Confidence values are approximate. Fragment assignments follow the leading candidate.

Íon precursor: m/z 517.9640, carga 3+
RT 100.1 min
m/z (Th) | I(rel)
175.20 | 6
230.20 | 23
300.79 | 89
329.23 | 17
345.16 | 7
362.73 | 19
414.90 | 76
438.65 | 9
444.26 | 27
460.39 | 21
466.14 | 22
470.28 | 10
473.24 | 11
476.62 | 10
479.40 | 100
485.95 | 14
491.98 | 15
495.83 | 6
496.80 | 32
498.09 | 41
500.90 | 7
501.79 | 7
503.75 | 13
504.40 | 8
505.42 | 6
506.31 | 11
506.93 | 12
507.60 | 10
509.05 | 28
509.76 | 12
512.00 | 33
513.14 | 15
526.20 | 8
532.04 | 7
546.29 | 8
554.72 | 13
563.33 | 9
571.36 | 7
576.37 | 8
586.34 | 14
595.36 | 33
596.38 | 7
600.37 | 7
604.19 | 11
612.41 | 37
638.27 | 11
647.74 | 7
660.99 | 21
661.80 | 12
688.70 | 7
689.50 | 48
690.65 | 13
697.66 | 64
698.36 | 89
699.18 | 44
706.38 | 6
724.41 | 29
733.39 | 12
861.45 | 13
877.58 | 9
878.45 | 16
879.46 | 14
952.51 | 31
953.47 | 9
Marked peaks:
* 175.20 = y(1)
* 345.16 = y(3)
* 444.26 = y(4)
* 600.37 = y(5)
* 300.79 = y(5)^2
* 414.90 = y(7)^2
* 479.40 = y(8)^2
* 612.41 = y(10)^2
* 329.23 = b(1)
* 595.36 = b(3)
* 724.41 = b(4)
* 362.73 = b(4)^2
* 952.51 = b(6)
* 476.62 = b(6)^2
* 554.72 = b(7)^2
* 660.99 = b(9)^2
* 689.50 = b(10)^2
* 470.28 = y(8)-H2O^2
* 706.38 = b(4)-H2O
* 512.00 = precursor-H2O^3
* 596.38 = b(3) isotope
* 953.47 = b(6) isotope
ID: [TMT6plex]-VHEELDRVIGR
Estimated probability: 70%
Other candidates: [TMT6plex]-VHEEIDRVIGR (30%)

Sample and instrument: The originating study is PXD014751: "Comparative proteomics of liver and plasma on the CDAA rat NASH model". Material from Rattus norvegicus was analysed. Proteins were proteolysed with trypsin. Acquisition: CID on Orbitrap Fusion Lumos. Fragment masses are of low resolution, good to about 0.5 m/z.